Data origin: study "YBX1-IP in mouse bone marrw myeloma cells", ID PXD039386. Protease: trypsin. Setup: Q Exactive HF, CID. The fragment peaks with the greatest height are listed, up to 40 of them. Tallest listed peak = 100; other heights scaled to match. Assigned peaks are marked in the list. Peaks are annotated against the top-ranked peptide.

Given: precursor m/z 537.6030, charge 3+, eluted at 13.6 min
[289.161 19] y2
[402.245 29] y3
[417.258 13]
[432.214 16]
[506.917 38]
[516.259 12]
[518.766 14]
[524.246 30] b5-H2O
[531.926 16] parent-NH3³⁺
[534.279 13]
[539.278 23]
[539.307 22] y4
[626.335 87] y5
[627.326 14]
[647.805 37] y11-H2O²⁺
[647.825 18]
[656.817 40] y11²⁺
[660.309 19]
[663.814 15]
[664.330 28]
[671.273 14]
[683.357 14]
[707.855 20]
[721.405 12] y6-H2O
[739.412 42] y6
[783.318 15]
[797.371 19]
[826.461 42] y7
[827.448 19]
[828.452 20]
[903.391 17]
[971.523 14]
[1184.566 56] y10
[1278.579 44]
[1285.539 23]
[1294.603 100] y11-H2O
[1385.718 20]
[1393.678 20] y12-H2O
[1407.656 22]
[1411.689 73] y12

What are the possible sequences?
1. AQVQDNESLSHLNR	99%